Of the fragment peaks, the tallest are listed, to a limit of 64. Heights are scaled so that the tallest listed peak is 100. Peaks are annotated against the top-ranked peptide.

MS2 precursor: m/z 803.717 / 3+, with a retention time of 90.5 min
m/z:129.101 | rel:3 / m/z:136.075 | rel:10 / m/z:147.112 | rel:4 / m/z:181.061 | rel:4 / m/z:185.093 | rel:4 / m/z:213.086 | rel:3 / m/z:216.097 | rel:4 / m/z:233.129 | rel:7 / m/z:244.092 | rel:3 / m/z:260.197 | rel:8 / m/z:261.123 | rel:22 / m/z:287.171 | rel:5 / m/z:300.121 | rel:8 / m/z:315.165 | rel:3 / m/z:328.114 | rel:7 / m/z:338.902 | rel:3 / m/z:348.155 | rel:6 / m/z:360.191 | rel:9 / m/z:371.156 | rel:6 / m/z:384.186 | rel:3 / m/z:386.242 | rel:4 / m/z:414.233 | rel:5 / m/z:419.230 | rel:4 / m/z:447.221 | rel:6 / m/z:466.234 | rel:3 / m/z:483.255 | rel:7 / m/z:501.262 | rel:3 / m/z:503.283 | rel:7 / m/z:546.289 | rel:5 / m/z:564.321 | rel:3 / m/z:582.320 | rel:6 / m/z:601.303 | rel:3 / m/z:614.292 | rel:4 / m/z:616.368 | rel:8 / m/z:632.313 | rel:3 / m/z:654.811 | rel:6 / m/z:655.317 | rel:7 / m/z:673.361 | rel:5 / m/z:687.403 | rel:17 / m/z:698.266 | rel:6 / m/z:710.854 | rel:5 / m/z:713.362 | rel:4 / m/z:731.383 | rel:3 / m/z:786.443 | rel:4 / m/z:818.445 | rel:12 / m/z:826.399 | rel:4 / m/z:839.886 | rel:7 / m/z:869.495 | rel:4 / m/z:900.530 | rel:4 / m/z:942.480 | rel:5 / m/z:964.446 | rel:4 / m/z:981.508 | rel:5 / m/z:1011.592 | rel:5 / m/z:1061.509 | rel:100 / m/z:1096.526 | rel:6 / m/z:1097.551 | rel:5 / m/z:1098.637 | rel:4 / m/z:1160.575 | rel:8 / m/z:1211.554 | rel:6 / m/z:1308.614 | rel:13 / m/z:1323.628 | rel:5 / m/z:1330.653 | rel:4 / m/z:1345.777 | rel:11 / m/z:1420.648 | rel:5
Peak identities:
| m/z | ion |
|---|---|
| 147.11 | y1 +K |
| 260.20 | y2 +I |
| 503.28 | y4 +QD |
| 616.37 | y5 +L |
| 687.40 | y6 +A |
| 818.45 | y7 +M |
| 981.51 | y8 +Y |
| 1096.53 | y9 +D |
| 1211.55 | y10 +D |
| 1308.61 | y11 +P |
| 654.81 | y11^2 |
| 839.89 | y15^2 |
| 216.10 | b3 +GTG |
| 315.17 | b4 +V |
| 414.23 | b5 +V |
| 632.31 | b7 +MS |
| 731.38 | b8 +V |
| 129.10 | y1-H2O |
| 614.29 | b7-H2O |
| 713.36 | b8-H2O |
| 287.17 | a4 |
| 386.24 | a5 |
| 300.12 | internal PSD |
| 328.11 | internal PDD |
| 371.16 | internal PSDA |
| 136.08 | immonium Y |
| 655.32 | y11^2 13C |
Putative IDs:
- GTGVVMSVPSDAPDDYMALQDIK, 98%
PTMs: none; Molecular formula: C103H165N25O37S2; Matched intensity: 38%; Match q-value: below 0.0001; Protein: leucine--tRNA ligase (TGME49_292080, S8GI40); Species: Toxoplasma gondii; Neutral mass: 2408.129 Da; Order not shown by the fragments: G1-G3, M6-S7, P9-A12, Q20-D21

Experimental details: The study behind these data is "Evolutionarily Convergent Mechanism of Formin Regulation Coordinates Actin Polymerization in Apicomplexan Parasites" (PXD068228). Material from Toxoplasma gondii ME49 was analysed. Sample details: strain: ME49; extract: in-gel tryptic digest. The protease here was trypsin. Spectrometer: Orbitrap Eclipse.